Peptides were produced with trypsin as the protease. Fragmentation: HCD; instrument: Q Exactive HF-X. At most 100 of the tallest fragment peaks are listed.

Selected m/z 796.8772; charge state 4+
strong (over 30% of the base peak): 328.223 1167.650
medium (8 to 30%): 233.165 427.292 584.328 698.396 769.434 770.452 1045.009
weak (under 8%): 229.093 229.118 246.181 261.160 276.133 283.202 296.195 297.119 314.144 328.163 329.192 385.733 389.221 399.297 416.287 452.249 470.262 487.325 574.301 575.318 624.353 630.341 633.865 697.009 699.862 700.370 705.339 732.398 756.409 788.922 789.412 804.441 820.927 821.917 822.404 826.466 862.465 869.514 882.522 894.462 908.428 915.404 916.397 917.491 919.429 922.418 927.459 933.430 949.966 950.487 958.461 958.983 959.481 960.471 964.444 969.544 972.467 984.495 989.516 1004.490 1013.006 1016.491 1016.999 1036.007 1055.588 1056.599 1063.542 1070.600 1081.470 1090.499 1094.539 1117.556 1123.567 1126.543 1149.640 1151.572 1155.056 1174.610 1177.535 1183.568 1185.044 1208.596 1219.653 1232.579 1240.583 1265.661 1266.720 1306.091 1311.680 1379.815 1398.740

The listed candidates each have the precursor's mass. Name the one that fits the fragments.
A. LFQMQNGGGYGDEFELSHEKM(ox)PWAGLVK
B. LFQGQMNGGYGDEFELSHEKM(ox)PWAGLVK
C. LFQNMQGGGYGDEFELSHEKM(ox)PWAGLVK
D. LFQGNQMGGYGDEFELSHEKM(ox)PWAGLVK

Answer: B
How many b and y ions match? 23 for A, 27 for B, 23 for C and 23 for D.

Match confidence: confident, 99%
Labelled peaks: 229.093 int. NGG | 233.165 a2 | 246.181 y2 | 261.160 b2 | 314.144 int. QGQ | 385.733 y7++ | 389.221 b3 | 416.287 y4 | 487.325 y5 | 574.301 b5 | 624.353 int. PWAGLV | 697.009 y18+++ | 699.862 y12++ | 700.370 y12++ isotope | 705.339 b6 | 756.409 y13++ | 770.452 y7 | 820.927 y14++ | 862.465 y15-CH4SO++ | 894.462 y15++ | 915.404 b9-H2O | 916.397 b9-NH3 | 917.491 y8 | 933.430 b9 | 949.966 y16-H2O++ | 950.487 y16-NH3++ | 958.983 y16++ | 959.481 y16++ isotope | 984.495 y17-CH4SO++ | 1013.006 y18-CH4SO++ | 1016.491 y17++ | 1016.999 y17++ isotope | 1036.007 y18-H2O++ | 1045.009 y18++ | 1094.539 y19-CH4SO++ | 1126.543 y19++ | 1155.056 y20++ | 1174.610 y10 | 1183.568 y21++ | 1240.583 y22++ | 1306.091 y23++ | 1311.680 y11 | 1398.740 y12